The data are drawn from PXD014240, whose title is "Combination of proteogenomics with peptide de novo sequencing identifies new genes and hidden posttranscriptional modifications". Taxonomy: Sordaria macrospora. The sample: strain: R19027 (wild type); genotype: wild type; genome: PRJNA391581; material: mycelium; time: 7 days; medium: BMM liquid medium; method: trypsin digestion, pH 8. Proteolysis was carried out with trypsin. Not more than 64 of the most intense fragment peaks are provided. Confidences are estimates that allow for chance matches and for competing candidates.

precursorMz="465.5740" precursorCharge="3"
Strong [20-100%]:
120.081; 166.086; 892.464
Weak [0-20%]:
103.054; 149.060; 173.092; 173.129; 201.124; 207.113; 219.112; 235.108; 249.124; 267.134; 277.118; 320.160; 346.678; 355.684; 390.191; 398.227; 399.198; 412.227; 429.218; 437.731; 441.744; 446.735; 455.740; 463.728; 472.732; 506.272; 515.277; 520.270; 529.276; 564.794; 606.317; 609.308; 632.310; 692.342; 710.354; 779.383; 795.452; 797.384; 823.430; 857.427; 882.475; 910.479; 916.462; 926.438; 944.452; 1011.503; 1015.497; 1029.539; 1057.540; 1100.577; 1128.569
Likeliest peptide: ISHRDTLSFATF
Estimated confidence: high
PTMs: none | Theoretical neutral mass: 1393.6990 Da | Precursor mass error: +0.8 ppm | Explained intensity: 82% | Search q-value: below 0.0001 | Protein: Uncharacterized protein (SMACR_01351, A0A8S8ZR45) | Residues: 160-171 | Order not fixed by the main ion series: I1-S2, H3-D5
Ions assigned: 166.086 -> y1, 267.134 -> y2, 201.124 -> b2, 609.308 -> b5, 710.354 -> b6, 355.684 -> b6++, 823.430 -> b7, 412.227 -> b7++, 910.479 -> b8, 455.740 -> b8++, 1057.540 -> b9, 529.276 -> b9++, 1128.569 -> b10, 564.794 -> b10++, 249.124 -> y2-H2O, 320.160 -> y3-H2O, 632.310 -> y11-H2O++, 692.342 -> b6-H2O, 346.678 -> b6-H2O++, 892.464 -> b8-H2O, 446.735 -> b8-H2O++, 520.270 -> b9-H2O++, 606.317 -> b11-H2O++, 173.129 -> a2, 795.452 -> a7, 882.475 -> a8, 1100.577 -> a10, 173.092 -> internal AT, 207.113 -> internal SF-CO, 219.112 -> internal FA, 235.108 -> internal SF, 120.081 -> imm F